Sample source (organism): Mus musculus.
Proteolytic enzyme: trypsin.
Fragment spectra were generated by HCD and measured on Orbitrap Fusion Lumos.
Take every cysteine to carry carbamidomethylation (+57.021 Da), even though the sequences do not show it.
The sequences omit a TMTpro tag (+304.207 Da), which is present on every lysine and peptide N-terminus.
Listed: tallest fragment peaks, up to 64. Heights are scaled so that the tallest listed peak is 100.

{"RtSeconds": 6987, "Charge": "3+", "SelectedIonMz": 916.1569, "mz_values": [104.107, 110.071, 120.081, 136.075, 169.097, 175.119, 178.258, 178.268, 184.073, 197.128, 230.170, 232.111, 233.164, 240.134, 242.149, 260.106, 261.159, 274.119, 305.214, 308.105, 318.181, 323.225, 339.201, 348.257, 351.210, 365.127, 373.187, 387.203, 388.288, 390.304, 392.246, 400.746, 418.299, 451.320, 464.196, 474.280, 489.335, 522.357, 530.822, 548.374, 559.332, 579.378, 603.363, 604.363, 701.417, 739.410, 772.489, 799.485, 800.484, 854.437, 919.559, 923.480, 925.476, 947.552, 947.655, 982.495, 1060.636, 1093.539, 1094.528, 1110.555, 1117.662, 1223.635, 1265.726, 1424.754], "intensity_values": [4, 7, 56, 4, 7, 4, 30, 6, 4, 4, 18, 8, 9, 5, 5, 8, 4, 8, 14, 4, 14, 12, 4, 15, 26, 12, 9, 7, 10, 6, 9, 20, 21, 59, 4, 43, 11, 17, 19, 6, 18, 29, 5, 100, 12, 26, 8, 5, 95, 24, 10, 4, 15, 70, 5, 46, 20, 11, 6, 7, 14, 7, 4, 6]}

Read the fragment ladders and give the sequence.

The precursor has m/z 916.1569 and charge 3+, which gives a neutral mass of 2745.449 Da.

Series: y; read from: C-terminus; start: water plus a proton (19.018):
y1 451.320: +432.302 = K(+304.21)
y2 522.357: +71.037 = A
y3 579.378: +57.021 = G
y4 739.410: +160.032 = C(+57.02)
y5 854.437: +115.027 = D
y6 925.476: +71.039 = A
y7 982.495: +57.019 = G
y8 1110.555: +128.060 = Q
y9 1223.635: +113.080 = L/I
MH+ exceeds the last y ion by 1522.82, corresponding to an open gap

The b-ion series, read from the N-terminus, with a start of 1.007 (one proton):
b1 418.299: +417.292 = L/I with the terminal +304.21
b2 489.335: +71.036 = A
b3 604.363: +115.028 = D
b4 701.417: +97.054 = P
b5 800.484: +99.067 = V
b6 947.552: +147.068 = F
b7 1060.636: +113.084 = L/I
b8 1117.662: +57.026 = G
b10 1424.754: +307.092 = possibly C(+57.02) + F

b 1424.754 plus y 1223.635 differs from the neutral mass plus two protons by 99.07 = V

The steps fix LADPVFLG<gap 307.092>VLQGADCGAK, where a mass stands for residues that they leave open. Each L may be isoleucine.

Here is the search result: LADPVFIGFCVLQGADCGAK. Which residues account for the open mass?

307.092 Da is FC[Carbamidomethyl], whose residues add up to 307.099.
Peptide mass: 2745.448 Da (calculated).

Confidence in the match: 99%
Ions assigned:
120.081	imm F
197.128	int. PV
232.111	int. CV-CO
233.164	int. FI-CO
242.149	int. LQ
260.106	int. CV
261.159	int. FI
305.214	intact tag
308.105	int. FC
318.181	int. FIG
365.127	int. GFC
390.304	a1
418.299	b1
451.320	y1
464.196	int. GFCV
489.335	b2
522.357	y2
579.378	y3
604.363	b3
701.417	b4
739.410	y4
772.489	a5
800.484	b5
854.437	y5
919.559	a6
925.476	y6
947.552	b6
982.495	y7
1060.636	b7
1110.555	y8
1117.662	b8
1223.635	y9
1424.754	b10